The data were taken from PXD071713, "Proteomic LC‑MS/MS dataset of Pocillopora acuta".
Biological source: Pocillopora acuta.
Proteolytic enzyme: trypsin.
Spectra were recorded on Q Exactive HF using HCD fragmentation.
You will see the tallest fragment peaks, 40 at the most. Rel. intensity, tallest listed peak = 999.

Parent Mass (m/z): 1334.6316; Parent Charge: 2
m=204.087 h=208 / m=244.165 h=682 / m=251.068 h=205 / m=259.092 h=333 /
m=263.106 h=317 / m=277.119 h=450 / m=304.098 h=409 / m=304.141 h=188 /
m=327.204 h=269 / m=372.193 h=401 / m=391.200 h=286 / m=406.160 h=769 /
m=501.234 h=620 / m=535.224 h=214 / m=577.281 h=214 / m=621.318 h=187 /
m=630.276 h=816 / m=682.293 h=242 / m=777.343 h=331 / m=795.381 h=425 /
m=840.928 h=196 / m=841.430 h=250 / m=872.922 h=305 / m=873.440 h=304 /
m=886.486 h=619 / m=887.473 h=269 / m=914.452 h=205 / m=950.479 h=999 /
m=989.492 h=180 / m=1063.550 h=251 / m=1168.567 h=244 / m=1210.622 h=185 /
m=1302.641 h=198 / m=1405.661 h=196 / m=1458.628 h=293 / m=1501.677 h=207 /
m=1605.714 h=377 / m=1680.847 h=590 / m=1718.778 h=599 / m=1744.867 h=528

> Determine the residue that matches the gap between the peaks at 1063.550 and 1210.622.
Difference 147.072, in line with phenylalanine (F) (residue mass 147.068).

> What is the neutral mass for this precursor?
(m/z − 1.00728) × 2 = 2667.249 Da.

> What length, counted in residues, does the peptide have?
21 residues.

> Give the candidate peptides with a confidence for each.
#1 (-17.03)-QIFEEFFPDQGHFIPYLWM(+15.99)PK [99%]

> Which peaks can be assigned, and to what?
  244.17 y2
  259.09 int(EE)
  277.12 int(FE)
  327.20 y3-CH4SO
  372.19 b3
  391.20 y3
  406.16 int(FEE)
  501.23 b4
  535.22 int(PDQGH)
  577.28 y4
  630.28 b5
  682.29 int(PDQGHF)
  777.34 b6
  840.93 y14-CH4SO(2+)
  841.43 y14-CH4SO(2+) 13C
  872.92 y14(2+)
  886.49 y7-CH4SO
  950.48 y7
  1063.55 y8
  1210.62 y9
  1458.63 b12
  1605.71 b13
  1680.85 y14-CH4SO
  1718.78 b14
  1744.87 y14

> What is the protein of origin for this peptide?
Asparagine synthetase [glutamine-hydrolyzing] (pdam_00012679, A0A3M6U0R0, Pocillopora damicornis), residues 521 to 541 (other genes whose proteins hold it: 1).

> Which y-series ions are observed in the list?
y2, y3, y4, y7, y8, y9 and y14.

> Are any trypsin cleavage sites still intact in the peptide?
Zero missed sites.

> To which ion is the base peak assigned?
The peak at m/z 950.479 comes from y7, that is, the last 7 residues (PYLWMPK), charge 1+.